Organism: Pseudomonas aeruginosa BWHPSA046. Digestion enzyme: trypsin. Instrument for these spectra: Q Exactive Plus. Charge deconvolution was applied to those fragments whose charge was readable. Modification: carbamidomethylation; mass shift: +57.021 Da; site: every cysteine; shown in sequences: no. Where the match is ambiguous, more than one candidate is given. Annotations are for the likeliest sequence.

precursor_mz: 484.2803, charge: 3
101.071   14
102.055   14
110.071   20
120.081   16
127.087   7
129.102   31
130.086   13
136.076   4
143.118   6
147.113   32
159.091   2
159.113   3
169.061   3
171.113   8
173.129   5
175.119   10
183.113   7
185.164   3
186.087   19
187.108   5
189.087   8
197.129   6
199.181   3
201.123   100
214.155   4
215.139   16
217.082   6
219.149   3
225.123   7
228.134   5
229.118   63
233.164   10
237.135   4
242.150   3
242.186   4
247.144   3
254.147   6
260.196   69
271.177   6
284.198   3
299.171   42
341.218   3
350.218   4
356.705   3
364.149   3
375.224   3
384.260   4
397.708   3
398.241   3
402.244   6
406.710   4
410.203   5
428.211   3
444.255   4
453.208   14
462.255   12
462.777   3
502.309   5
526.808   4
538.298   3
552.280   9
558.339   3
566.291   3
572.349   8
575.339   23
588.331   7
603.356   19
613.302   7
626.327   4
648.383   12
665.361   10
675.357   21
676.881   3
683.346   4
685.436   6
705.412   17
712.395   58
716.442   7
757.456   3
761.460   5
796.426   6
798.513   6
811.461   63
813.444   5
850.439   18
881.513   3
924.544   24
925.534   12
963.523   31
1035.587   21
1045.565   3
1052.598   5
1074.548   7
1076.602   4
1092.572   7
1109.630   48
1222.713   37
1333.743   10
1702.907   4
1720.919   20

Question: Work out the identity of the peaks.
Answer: a2 201.123 | y2 260.196 | b2 229.118 | y7 811.461 | y6 712.395 | y10 1109.630 | LGQ internal 299.171 | y11 1222.713 | y1 147.113 | y1-H2O 129.102 | y8 924.544 | y5 575.339 | y9-NH3 1035.587 | Imm-H 110.071 | GQ internal 186.087 | HLSD internal 453.208 | Imm-Q 101.071 | Imm-E 102.055 | y1-NH3 130.086 | y4 462.255 | y12-H2O 1333.743 | LG internal 171.113 | LG-CO internal 143.118 | y9 1052.598 | QI-CO internal 214.155 | y2-H2O 242.186 | VH internal 237.135 | IVH internal 350.218 | y9++ 526.808 | b10 1076.602 | y3 375.224 | y8++ 462.777 | ELGQ internal 428.211 | QI internal 242.150 | GQIV internal 398.241 | QIV internal 341.218 | y6++ 356.705

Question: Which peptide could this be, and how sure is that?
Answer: VELGQIVHLSDLK - near certain

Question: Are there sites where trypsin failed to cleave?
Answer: No.